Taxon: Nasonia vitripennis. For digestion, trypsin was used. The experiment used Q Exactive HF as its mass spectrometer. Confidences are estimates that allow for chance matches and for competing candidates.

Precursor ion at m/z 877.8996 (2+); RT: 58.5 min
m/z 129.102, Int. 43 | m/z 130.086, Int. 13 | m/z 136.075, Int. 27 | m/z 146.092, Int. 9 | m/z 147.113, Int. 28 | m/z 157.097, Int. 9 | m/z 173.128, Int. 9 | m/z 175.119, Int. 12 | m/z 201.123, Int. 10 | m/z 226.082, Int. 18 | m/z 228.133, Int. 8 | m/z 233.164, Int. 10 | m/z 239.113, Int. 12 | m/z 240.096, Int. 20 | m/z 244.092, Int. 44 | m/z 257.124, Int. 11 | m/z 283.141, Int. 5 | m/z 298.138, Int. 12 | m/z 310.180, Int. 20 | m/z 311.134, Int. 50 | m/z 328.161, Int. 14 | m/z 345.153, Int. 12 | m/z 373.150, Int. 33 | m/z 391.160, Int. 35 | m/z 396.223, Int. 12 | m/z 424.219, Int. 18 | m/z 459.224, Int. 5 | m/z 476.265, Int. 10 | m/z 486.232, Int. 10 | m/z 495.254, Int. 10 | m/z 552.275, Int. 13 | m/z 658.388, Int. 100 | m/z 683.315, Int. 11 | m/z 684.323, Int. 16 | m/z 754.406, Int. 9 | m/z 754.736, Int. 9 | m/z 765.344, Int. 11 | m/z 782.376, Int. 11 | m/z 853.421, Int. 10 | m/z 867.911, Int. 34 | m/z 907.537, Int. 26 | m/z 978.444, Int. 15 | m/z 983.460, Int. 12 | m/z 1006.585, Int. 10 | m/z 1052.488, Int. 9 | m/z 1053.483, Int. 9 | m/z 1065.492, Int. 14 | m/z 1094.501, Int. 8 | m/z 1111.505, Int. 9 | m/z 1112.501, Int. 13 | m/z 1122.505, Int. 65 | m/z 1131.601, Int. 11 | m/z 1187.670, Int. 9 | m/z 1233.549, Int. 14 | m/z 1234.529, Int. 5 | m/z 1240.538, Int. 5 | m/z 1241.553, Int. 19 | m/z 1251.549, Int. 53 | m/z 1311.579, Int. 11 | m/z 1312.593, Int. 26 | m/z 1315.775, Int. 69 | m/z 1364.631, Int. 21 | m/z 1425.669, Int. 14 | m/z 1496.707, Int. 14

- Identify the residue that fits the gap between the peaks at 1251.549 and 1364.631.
  A gap of 113.082 fits leucine or isoleucine (L/I), residue mass 113.084.

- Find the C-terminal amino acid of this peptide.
  K, lysine.

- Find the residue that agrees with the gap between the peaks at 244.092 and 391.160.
  A residue mass of 147.068, that of phenylalanine (F), matches the observed gap of 147.068.

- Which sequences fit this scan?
    ENFLEGSVNC[Carbamidomethyl]ESIEK - 0.99

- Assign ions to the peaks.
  {"129.10": "y1-H2O", "130.09": "y1-NH3", "147.11": "y1", "226.08": "b2-H2O", "244.09": "b2", "373.15": "b3-H2O", "391.16": "b3", "476.27": "y4", "486.23": "b4-H2O", "765.34": "y6", "1065.49": "y9", "1122.51": "y10", "1233.55": "y11-H2O", "1234.53": "y11-NH3", "1251.55": "y11", "1364.63": "y12"}